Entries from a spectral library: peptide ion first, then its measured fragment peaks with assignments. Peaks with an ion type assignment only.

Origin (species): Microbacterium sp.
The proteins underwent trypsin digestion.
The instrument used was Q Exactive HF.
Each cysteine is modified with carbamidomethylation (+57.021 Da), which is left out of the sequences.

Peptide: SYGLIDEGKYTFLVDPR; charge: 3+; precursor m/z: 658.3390
136.076 ... 11 = Imm-Y
143.118 ... 2 = internal GL-CO
171.113 ... 1 = internal GL
175.119 ... 11 = y1
186.123 ... 4 = internal GK
223.108 ... 45 = a2
251.103 ... 11 = b2
255.145 ... 4 = y2-NH3
272.171 ... 100 = y2
308.123 ... 20 = b3
393.212 ... 4 = a4
403.193 ... 1 = b4-H2O
421.208 ... 1 = b4
486.267 ... 1 = y4
599.348 ... 1 = y5
847.459 ... 1 = y7
1010.528 ... 4 = y8
Match confidence: very high

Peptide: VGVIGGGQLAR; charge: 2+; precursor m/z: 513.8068
72.081 ... 55 = Imm-V
86.097 ... 26 = Imm-L/I
129.102 ... 4 = a2
157.097 ... 15 = b2
171.113 ... 3 = internal IG
175.119 ... 8 = y1
185.165 ... 12 = internal VI-CO
213.160 ... 2 = internal VI
228.173 ... 1 = a3
246.154 ... 1 = y2
256.165 ... 38 = b3
270.181 ... 2 = internal GVI
300.129 ... 1 = internal GGGQ
313.186 ... 2 = internal QLA
342.212 ... 2 = y3-NH3
544.318 ... 5 = y5
601.342 ... 19 = y6
641.337 ... 4 = y7-NH3
658.363 ... 100 = y7
771.447 ... 44 = y8
870.516 ... 2 = y9
927.537 ... 9 = y10
Match confidence: very high

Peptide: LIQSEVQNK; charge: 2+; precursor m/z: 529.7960
84.045 ... 11 = Imm-E-H2O
86.097 ... 85 = Imm-L/I
101.071 ... 27 = Imm-Q
129.102 ... 11 = y1-H2O
199.180 ... 100 = a2
227.175 ... 21 = b2
261.156 ... 10 = y2
372.188 ... 11 = y3-NH3
389.211 ... 9 = y3
488.281 ... 11 = y4
704.360 ... 24 = y6
814.412 ... 8 = y7-H2O
815.391 ... 27 = y7-NH3
832.417 ... 29 = y7
Match confidence: very high

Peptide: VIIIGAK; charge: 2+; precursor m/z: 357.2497
72.081 ... 45 = Imm-V
86.097 ... 72 = Imm-L/I
129.102 ... 13 = y1-H2O
130.086 ... 4 = y1-NH3
147.113 ... 14 = y1
185.165 ... 100 = a2
199.181 ... 16 = internal II-CO
213.160 ... 21 = b2
218.149 ... 8 = y2
227.176 ... 9 = internal II
275.172 ... 40 = y3
284.197 ... 10 = internal IIG
355.234 ... 8 = internal IIGA
388.256 ... 25 = y4
501.338 ... 55 = y5
614.421 ... 7 = y6
Match confidence: very high